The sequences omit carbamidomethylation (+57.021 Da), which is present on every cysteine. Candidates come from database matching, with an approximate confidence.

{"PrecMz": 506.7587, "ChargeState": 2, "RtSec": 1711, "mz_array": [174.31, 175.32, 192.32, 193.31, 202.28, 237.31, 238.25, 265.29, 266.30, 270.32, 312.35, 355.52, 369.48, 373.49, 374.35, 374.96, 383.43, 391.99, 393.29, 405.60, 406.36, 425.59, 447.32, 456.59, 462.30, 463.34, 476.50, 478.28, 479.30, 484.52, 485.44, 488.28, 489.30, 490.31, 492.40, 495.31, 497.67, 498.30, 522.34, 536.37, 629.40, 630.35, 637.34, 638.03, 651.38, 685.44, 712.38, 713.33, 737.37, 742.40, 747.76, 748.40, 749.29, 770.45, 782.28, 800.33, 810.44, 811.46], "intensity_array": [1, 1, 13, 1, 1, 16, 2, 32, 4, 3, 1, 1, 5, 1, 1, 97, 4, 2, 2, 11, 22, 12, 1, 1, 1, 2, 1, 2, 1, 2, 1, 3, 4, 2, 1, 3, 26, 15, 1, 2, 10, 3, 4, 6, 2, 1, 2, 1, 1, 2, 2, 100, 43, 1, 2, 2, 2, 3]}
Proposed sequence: YTPDYVVR
Assignment confidence: firm
Modified residues: none
Error: +0.3 ppm
Explained intensity: 67%
Cleavages seen: 3 of 7
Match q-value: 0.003
Organism: Chlamydomonas reinhardtii
Peptide ends: one end was not made by the enzyme
Matched peaks: 237.31 = a(2), 265.29 = b(2), 374.96 = y(6)²⁺, 425.59 = y(7)²⁺, 497.67 = p-H2O²⁺, 536.37 = y(4), 748.40 = y(6), 749.29 = y(6) isotope

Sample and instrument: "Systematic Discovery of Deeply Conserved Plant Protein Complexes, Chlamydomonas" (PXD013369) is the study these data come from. Sampled organism(s): Chlamydomonas reinhardtii. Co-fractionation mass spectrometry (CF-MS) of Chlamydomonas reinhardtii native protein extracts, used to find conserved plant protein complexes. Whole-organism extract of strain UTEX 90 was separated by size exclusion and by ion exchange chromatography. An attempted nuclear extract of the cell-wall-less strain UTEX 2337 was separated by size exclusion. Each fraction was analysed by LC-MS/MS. Sample details: run type: fraction series; material: whole cells; fraction: 50. The proteins had been digested by trypsin. Fragmentation method: CID. Fragment tolerance: 0.5 m/z.